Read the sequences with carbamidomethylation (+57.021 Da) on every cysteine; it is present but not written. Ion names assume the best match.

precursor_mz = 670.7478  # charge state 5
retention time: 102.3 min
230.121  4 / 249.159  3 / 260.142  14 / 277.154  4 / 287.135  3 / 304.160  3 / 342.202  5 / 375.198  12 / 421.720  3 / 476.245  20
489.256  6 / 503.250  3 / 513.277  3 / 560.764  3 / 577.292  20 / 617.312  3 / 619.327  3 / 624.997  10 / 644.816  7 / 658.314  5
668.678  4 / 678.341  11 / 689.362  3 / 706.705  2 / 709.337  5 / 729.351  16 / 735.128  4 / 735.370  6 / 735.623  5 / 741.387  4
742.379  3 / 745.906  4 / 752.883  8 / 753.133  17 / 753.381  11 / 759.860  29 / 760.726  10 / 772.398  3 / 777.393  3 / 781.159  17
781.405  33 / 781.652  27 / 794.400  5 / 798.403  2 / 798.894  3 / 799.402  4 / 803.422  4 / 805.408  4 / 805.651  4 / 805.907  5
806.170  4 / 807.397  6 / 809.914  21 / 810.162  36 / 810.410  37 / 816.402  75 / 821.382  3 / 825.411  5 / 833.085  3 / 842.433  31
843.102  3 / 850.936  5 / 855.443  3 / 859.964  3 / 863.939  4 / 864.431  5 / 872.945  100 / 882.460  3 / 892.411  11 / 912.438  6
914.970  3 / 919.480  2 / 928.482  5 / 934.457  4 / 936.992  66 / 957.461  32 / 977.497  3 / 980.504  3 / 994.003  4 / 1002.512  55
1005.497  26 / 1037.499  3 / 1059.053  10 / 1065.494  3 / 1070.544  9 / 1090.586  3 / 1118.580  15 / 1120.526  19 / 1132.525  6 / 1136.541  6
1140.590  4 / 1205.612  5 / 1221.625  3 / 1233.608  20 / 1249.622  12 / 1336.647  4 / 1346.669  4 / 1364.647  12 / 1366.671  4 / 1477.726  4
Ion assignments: int. YL-CO = 249.159; int. MK = 260.142; int. YL = 277.154; y2-NH3 = 287.135; y2 = 304.160; b3 = 342.202; y3 = 375.198; y4 = 476.245; y5 = 577.292; b11++ = 617.312; y16+++ = 624.997; y11++ = 644.816; y17+++ = 668.678; y6 = 678.341; y12++ = 709.337; b7 = 741.387; y13++ = 759.860; y19+++ = 760.726; b14++ = 803.422; y7-H2O = 807.397; y14++ = 816.402; y7 = 825.411; b22+++ = 842.433; b15++ = 859.964; y15-H2O++ = 863.939; y15-NH3++ = 864.431; y15++ = 872.945; y8 = 912.438; y16-NH3++ = 928.482; y16++ = 936.992; y17-NH3++ = 994.003; y17++ = 1002.512; y18++ = 1059.053; b10 = 1070.544; y10 = 1132.525; y19++ = 1140.590; a11 = 1205.612; b11 = 1233.608; b13 = 1477.726
Proposed sequence: LDLAGRDLTDYLMKILTERGYSFTTTAER [95%]
Modified residues: none | Chemical formula: C147H237N39O48S | Monoisotopic mass: 3348.7024 Da | Error: +0.1 ppm | Explained intensity: 54%

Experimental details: Origin (species): Homo sapiens. Recorded for this sample: clinical group: rheumatoid arthritis; material: CD8+ T cells; method: LC-MS/MS Q Exactive. Digestion of the proteins employed trypsin. Fragmentation: HCD.